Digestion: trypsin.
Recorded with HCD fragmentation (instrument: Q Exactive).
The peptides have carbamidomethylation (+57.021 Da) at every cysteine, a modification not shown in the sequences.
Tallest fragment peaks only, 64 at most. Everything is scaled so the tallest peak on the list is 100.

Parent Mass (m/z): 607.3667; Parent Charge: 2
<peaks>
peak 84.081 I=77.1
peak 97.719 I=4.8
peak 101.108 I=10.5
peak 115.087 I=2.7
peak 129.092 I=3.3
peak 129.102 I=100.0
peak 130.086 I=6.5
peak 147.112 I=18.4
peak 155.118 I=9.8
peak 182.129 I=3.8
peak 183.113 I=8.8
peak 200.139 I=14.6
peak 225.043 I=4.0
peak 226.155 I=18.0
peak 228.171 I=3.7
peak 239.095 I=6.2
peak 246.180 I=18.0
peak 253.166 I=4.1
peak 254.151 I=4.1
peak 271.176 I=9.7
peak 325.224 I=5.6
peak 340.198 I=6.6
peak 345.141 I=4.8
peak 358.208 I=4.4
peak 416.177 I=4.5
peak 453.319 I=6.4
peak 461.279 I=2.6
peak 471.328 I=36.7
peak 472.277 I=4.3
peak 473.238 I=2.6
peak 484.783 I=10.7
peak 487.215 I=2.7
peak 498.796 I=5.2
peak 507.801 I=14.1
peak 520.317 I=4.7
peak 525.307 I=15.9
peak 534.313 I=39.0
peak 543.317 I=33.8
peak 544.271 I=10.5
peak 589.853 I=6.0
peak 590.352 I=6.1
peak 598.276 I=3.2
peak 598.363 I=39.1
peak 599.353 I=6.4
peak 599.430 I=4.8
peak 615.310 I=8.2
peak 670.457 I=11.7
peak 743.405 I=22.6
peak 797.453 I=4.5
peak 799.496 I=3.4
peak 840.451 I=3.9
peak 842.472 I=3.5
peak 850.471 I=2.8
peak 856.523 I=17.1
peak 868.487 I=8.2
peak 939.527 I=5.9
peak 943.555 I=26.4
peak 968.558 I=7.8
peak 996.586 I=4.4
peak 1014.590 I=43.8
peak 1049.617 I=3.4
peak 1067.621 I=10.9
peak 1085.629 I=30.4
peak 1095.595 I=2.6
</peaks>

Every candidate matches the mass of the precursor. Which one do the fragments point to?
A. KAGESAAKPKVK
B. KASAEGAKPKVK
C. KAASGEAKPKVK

Chosen: C (KAASGEAKPKVK).

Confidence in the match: 99%
Peak labels: [(84.081, "immonium K-NH3"), (101.108, "a1"), (129.102, "y1-H2O"), (130.086, "y1-NH3"), (147.112, "y1"), (182.129, "b2-H2O"), (183.113, "b2-NH3"), (200.139, "b2"), (226.155, "KP internal"), (228.171, "y2-H2O"), (246.180, "y2"), (253.166, "b3-H2O"), (254.151, "b3-NH3"), (271.176, "b3"), (325.224, "PKV internal"), (340.198, "b4-H2O"), (345.141, "ASGE internal"), (358.208, "b4"), (453.319, "y4-H2O"), (471.328, "y4"), (472.277, "y9^2"), (484.783, "b10^2"), (498.796, "y10-H2O^2"), (507.801, "y10^2"), (525.307, "b11-H2O^2"), (534.313, "b11^2"), (543.317, "y11^2"), (544.271, "b6"), (598.276, "b7-NH3"), (598.363, "p-H2O^2"), (599.430, "y5"), (615.310, "b7"), (670.457, "y6"), (743.405, "b8"), (799.496, "y7"), (840.451, "b9"), (856.523, "y8"), (943.555, "y9"), (968.558, "b10"), (996.586, "y10-H2O"), (1014.590, "y10"), (1049.617, "b11-H2O"), (1067.621, "b11"), (1085.629, "y11")]